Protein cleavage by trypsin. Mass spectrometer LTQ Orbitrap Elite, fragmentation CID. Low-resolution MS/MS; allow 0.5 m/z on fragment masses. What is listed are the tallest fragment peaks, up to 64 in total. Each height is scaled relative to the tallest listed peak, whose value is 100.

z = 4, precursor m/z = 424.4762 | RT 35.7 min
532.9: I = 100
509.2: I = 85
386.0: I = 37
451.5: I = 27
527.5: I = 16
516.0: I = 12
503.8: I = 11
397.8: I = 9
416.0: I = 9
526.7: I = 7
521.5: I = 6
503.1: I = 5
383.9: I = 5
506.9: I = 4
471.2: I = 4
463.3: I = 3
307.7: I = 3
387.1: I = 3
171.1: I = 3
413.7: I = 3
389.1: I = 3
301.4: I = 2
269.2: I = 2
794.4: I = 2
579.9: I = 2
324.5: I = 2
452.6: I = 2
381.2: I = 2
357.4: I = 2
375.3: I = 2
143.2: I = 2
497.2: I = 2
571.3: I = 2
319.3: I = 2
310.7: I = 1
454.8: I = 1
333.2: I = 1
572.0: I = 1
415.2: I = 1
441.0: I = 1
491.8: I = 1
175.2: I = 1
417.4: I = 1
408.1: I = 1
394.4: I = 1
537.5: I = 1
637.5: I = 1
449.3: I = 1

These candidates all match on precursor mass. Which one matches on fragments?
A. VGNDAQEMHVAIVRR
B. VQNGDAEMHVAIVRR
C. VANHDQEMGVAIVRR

Candidate C. Matched b and y ion counts: 7 for A, 7 for B and 21 for C.

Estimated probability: 99%
Ion assignments: 532.9 (y14^3); 509.2 (y13^3); 386.0 (y7^2); 451.5 (y8^2); 516.0 (y9^2); 397.8 (b7^2); 506.9 (y9-18^2); 471.2 (y12^3); 463.3 (b8^2); 307.7 (y5^2); 171.1 (b2); 301.4 (y8^3); 269.2 (b5^2); 794.4 (b7); 579.9 (y10^2)